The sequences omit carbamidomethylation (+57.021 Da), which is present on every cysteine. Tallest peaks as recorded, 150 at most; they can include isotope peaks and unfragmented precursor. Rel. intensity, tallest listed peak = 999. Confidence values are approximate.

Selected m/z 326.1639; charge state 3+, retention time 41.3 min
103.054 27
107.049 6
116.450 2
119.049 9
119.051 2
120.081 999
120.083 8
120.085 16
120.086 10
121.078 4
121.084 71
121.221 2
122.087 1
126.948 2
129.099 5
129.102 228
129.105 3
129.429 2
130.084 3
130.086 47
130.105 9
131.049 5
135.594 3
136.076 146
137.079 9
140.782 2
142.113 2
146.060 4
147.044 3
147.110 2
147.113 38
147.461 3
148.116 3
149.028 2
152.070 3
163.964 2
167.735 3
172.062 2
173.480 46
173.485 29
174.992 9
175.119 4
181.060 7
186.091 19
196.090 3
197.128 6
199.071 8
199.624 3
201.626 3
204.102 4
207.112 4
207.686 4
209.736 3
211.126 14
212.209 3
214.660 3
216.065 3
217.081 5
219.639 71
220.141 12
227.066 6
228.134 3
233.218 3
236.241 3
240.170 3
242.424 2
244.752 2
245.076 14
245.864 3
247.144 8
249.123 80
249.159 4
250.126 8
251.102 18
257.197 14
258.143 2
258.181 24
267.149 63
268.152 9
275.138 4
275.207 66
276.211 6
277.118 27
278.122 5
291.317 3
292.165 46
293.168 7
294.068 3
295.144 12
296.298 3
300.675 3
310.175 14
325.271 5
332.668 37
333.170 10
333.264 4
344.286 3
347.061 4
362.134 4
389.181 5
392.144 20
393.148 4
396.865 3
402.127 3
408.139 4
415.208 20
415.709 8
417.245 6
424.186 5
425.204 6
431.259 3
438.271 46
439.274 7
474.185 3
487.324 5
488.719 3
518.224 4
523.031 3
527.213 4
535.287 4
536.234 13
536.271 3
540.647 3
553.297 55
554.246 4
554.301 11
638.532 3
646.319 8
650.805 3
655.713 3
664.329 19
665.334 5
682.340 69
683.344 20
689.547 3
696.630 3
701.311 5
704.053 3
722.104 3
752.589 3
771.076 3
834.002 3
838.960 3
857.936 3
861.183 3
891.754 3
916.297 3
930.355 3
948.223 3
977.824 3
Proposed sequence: FFEDYKK [very strong, 99%]
Precursor mass error: -0.3 ppm
Matched intensity: 79%
Cleavages seen: 6 of 6
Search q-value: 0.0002
Observed mass: 975.470 Da
Stretches of unproven order: none
Assigned peaks:
147.113 → y(1)
275.207 → y(2)
438.271 → y(3)
219.639 → y(3)++
553.297 → y(4)
682.340 → y(5)
415.208 → y(6)++
295.144 → b(2)
424.186 → b(3)
129.102 → y(1)-H2O
130.086 → y(1)-NH3
257.197 → y(2)-H2O
258.181 → y(2)-NH3
211.126 → y(3)-NH3++
535.287 → y(4)-H2O
536.271 → y(4)-NH3
664.329 → y(5)-H2O
332.668 → y(5)-H2O++
267.149 → a(2)
217.081 → int. ED-CO
227.066 → int. ED-H2O
245.076 → int. ED
249.123 → int. FE-CO
277.118 → int. FE
292.165 → int. YK
392.144 → int. FED
408.139 → int. EDY
536.234 → int. EDYK
120.081 → immonium F
136.076 → immonium Y
137.079 → immonium Y 13C
148.116 → y(1) 13C
220.141 → y(3)++ 13C
250.126 → int. FE-CO 13C
268.152 → a(2) 13C
276.211 → y(2) 13C
278.122 → int. FE 13C
293.168 → int. YK 13C
333.170 → y(5)-H2O++ 13C
393.148 → int. FED 13C
415.709 → y(6)++ 13C
439.274 → y(3) 13C
554.301 → y(4) 13C
665.334 → y(5)-H2O 13C
683.344 → y(5) 13C

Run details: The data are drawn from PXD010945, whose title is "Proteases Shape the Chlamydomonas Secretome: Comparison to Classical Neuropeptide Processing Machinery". Species: Chlamydomonas reinhardtii. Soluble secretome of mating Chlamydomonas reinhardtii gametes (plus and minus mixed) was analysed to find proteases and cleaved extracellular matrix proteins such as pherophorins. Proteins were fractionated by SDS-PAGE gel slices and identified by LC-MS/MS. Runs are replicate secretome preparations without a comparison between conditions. Protease used: trypsin. MS2 spectra: HCD, acquired on Orbitrap Fusion.